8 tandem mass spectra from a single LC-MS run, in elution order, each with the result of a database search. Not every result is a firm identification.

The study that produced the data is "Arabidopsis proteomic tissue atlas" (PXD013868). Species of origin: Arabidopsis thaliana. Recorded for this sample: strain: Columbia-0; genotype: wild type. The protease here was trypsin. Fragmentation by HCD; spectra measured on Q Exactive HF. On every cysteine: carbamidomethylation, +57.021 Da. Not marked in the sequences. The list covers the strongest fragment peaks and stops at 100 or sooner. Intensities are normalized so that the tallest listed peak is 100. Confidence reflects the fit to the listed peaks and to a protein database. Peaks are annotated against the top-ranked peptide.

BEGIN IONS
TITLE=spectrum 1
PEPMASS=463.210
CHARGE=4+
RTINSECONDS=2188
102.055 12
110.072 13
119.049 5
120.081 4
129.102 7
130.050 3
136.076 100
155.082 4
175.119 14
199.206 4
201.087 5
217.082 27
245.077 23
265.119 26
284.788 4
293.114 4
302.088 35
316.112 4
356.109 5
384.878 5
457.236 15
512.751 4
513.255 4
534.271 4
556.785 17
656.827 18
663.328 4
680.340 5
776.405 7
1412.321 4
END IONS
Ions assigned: {"Imm-Y": 136.076, "internal ED-CO": 217.082, "a2+": 265.119, "internal ED": 245.077, "y11++": 656.827, "y9++": 556.785, "y7++": 457.236, "y1+": 175.119, "Imm-H": 110.072, "Imm-E": 102.055, "y6+": 776.405, "internal EA": 201.087, "y8-NH3++ iso1": 513.255, "internal DEA": 316.112, "y5+": 663.328, "y8-NH3++": 512.751, "b2+": 293.114}
Candidate: YEDEAEAQHLECAKR picked at isotope +1 (99%)
Monoisotopic mass: 1847.8108 Da
Matched intensity: 77%

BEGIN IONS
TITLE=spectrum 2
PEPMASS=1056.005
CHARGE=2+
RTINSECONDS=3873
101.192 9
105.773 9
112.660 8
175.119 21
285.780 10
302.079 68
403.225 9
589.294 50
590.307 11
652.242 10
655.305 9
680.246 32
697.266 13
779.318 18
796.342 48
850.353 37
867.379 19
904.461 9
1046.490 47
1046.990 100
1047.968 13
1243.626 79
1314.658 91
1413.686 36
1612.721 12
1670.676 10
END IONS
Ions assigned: {"prec-NH3++": 1046.990, "y12+": 1314.658, "y11+": 1243.626, "y5+": 589.294, "b7+": 796.342, "prec-H2O++": 1046.490, "b8-NH3+": 850.353, "b6-NH3+": 680.246, "y1+": 175.119, "b8+": 867.379, "b7-NH3+": 779.318, "b6+": 697.266, "y3+": 403.225}
Candidate: QCAEAHVAPSIIEDGEIDR picked at isotope +1 (90%)
Monoisotopic mass: 2108.9797 Da
Matched intensity: 72%

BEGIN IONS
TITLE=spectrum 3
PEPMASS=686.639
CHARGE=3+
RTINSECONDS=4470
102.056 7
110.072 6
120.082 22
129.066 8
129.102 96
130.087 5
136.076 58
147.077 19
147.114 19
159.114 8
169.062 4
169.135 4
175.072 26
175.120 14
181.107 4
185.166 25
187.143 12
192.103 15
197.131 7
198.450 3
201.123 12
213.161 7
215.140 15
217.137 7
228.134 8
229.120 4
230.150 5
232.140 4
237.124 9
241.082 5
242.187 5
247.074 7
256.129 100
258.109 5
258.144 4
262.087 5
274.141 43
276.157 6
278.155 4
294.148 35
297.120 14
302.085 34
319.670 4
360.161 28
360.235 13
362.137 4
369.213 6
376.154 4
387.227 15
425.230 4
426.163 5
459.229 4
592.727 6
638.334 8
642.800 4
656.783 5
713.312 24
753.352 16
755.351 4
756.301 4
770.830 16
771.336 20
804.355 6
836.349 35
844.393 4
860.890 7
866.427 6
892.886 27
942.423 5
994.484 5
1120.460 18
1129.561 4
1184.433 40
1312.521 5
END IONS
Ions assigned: {"b3-H2O+": 256.129, "y1-H2O+": 129.102, "b3+": 274.141, "y9+": 1184.433, "y13++": 836.349, "y2+": 294.148, "internal LMD": 360.161, "y14++": 892.886, "b2+": 175.072, "internal VL-CO": 185.166, "y11++": 713.312, "y12++ iso1": 771.336, "y1+": 147.114, "a2+": 147.077, "y12++": 770.830, "b4+": 387.227, "internal DI-CO": 201.123, "internal VL": 213.161, "Imm-E": 102.056, "internal MD": 247.074, "y14-CH4SO++": 860.890, "y13-CH4SO++": 804.355, "y9++": 592.727, "b4-H2O+": 369.213, "y7-H2O++": 426.163, "y1-NH3+": 130.087, "y15++": 942.423, "y2-CH4SO+": 230.150, "y10++": 656.783, "y10+": 1312.521, "internal IK": 242.187, "internal DI": 229.120, "internal VLMD": 459.229}
Candidate: SSVLMDIKPW[+31.9898]DDETDM[+15.9949]K (80%); alternatively another sequence or form (20%)

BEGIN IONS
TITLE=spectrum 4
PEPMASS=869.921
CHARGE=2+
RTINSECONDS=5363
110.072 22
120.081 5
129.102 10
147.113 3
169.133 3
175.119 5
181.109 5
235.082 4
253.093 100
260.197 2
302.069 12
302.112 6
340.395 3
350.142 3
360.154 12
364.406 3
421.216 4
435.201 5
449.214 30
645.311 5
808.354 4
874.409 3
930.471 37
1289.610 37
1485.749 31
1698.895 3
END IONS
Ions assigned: {"b2+": 253.093, "y11+": 1289.610, "y8+": 930.471, "y13+": 1485.749, "b4+": 449.214, "Imm-H": 110.072, "internal PFD": 360.154, "y1+": 175.119, "y11++": 645.311, "Imm-F": 120.081, "y3+": 435.201, "b7+": 808.354, "a4+": 421.216, "b2-H2O+": 235.082, "b3+": 350.142}
Candidate: HDPVPFDPLVADMER picked at isotope +1 (90%)
Monoisotopic mass: 1736.8192 Da
Matched intensity: 85%

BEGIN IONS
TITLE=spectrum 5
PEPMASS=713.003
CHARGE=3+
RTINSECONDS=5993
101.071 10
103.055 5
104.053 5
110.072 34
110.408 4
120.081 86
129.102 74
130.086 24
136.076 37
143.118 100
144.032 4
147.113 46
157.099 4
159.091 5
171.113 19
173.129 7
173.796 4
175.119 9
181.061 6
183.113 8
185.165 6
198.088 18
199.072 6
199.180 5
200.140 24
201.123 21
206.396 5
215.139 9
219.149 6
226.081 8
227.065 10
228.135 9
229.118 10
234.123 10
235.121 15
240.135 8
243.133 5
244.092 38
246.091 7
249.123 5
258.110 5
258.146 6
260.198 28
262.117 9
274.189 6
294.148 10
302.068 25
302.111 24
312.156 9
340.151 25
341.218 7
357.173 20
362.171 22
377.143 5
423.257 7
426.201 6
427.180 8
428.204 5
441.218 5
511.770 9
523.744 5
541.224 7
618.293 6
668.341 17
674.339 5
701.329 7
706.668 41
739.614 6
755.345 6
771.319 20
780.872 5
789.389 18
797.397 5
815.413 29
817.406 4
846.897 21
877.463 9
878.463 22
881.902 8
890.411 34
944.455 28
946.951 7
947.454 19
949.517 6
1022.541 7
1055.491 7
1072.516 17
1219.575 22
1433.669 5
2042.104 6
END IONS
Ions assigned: {"Imm-F": 120.081, "y1-H2O+": 129.102, "y1+": 147.113, "prec-H2O+++": 706.668, "b2+": 244.092, "Imm-Y": 136.076, "y14++": 890.411, "y6+": 815.413, "y7+": 944.455, "y2+": 260.198, "b3-NH3+": 340.151, "y1-NH3+": 130.086, "y9+": 1219.575, "y13++": 846.897, "internal LS": 201.123, "b7-H2O+": 771.319, "b3+": 357.173, "y15++ iso1": 947.454, "y12++": 789.389, "y5+": 668.341, "y8+": 1072.516, "b2-NH3+": 227.065, "internal DL": 229.118, "a1+": 101.071, "b2-H2O+": 226.081, "internal EK-H2O": 240.135, "y14-NH3++": 881.902, "internal LS-H2O": 183.113, "b4-NH3+": 427.180, "internal MN": 246.091, "y15++": 946.951, "y3+": 423.257, "internal LS-CO": 173.129, "b5-H2O+": 541.224, "y8-NH3+": 1055.491, "internal EK": 258.146, "b4-H2O+": 426.201, "y12-NH3++": 780.872, "b9-H2O++": 523.744, "y10++": 674.339, "Imm-M": 104.053}
Candidate: QDLSDTEKFQEFMNYIK picked at isotope +1 (99%)
Monoisotopic mass: 2134.9881 Da
Matched intensity: 60%

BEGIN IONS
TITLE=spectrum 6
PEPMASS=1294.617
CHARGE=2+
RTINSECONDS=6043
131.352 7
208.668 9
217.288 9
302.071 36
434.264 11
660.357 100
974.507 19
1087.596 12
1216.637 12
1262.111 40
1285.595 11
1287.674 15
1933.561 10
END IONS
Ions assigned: {"y6+": 660.357, "prec-CH4SO++": 1262.111, "y10+": 974.507, "y13+": 1287.674, "y12+": 1216.637, "y11+": 1087.596, "y4+": 434.264, "prec-NH3++": 1285.595}
Candidate: KM[+15.9949]DDEYQNFLAELGGTVPESSLK picked at isotope +1 (90%)
Monoisotopic mass: 2586.2159 Da
Matched intensity: 75%

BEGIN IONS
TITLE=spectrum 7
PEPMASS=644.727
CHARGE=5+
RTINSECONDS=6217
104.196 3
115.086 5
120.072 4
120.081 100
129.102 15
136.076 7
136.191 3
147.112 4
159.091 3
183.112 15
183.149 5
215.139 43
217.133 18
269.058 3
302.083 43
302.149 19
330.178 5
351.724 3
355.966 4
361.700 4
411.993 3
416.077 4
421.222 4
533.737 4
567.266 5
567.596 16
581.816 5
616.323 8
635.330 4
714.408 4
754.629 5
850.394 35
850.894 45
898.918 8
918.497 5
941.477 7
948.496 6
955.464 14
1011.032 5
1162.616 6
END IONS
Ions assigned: {"Imm-F": 120.081, "b15++ iso1": 850.894, "y2+": 215.139, "b15++": 850.394, "internal PFG": 302.149, "b15+++ iso1": 567.596, "b17++": 955.464, "b5+": 616.323, "b16++": 898.918, "Imm-Y": 136.076, "b8+": 941.477, "y11+": 1162.616, "y11++": 581.816, "internal NSK": 330.178, "b15+++": 567.266, "y9+": 918.497, "y7+": 714.408}
Candidate: HVEHLPLDAHANSYDPLFPFGFGLNSKPV picked at isotope +1 (90%)
Monoisotopic mass: 3217.5985 Da
Matched intensity: 67%

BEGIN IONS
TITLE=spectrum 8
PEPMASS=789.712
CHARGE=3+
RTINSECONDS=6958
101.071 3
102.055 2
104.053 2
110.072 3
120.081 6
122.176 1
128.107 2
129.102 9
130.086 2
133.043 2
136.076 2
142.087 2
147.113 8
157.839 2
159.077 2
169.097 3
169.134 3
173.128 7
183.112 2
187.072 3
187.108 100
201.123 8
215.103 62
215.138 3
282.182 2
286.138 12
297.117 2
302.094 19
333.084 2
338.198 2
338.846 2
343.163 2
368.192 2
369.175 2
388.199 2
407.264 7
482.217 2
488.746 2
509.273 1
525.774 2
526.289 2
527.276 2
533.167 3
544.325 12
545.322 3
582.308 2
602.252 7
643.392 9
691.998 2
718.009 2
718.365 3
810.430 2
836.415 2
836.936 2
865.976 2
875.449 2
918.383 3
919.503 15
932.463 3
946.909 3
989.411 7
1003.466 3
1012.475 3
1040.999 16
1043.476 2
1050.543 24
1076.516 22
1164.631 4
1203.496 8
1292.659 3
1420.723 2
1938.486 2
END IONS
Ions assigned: {"a2+": 187.108, "b2+": 215.103, "y8+": 1050.543, "y18++": 1076.516, "y17++": 1040.999, "y7+": 919.503, "y4+": 544.325, "b3+": 286.138, "y5+": 643.392, "y1-H2O+": 129.102, "b11+": 1203.496, "y1+": 147.113, "y3+": 407.264, "b11++": 602.252, "Imm-F": 120.081, "y16++": 1012.475, "Imm-H": 110.072, "y15++": 932.463, "y16-H2O++": 1003.466, "y10+": 1292.659, "Imm-Q": 101.071, "y11+": 1420.723, "y13++": 810.430, "y18+++": 718.009, "y1-NH3+": 130.086, "b4+": 343.163, "y8++": 525.774, "Imm-C(cam)": 133.043, "internal GCD": 333.084, "Imm-M": 104.053, "Imm-E": 102.055, "y9++": 582.308}
Candidate: DVAGCDEAKQEIMEFVHFLK picked at isotope +1 (99%)
Monoisotopic mass: 2365.1083 Da
Matched intensity: 75%